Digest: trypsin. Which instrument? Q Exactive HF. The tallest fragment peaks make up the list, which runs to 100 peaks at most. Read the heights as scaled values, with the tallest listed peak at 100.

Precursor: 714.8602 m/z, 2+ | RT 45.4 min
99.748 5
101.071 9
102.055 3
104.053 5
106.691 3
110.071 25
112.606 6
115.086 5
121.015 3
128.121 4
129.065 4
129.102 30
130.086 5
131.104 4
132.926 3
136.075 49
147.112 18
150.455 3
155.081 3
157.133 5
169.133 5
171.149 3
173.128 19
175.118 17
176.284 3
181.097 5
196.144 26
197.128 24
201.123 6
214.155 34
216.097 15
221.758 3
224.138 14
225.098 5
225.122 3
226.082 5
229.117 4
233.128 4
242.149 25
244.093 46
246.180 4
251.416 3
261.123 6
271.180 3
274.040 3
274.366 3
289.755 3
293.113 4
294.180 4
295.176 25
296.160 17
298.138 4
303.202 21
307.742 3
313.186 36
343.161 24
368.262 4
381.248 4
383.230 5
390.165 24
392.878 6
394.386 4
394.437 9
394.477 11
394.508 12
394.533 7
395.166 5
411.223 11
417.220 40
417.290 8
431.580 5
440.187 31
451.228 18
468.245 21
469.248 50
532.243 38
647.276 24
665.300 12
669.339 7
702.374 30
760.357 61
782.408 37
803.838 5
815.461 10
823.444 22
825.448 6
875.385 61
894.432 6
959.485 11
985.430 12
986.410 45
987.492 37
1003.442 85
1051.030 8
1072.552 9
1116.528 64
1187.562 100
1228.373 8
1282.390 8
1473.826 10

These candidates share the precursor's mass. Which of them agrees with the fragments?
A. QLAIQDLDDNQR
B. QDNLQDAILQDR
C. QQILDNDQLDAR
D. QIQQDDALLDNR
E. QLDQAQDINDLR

A; QLAIQDLDDNQR.

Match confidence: high
Peak assignments:
y10	1187.56
y8	1003.44
y9	1116.53
y7	875.39
y6	760.36
QD internal	244.09
y8-NH3	986.41
y3	417.22
y4	532.24
b3	313.19
a2	214.16
b2	242.15
b3-H2O	295.18
y5	647.28
y1	175.12
b3-NH3	296.16
QD-CO internal	216.10
b2-H2O	224.14
y8-H2O	985.43
a1	101.07
DL-CO internal	201.12
DL internal	229.12
b2-NH3	225.12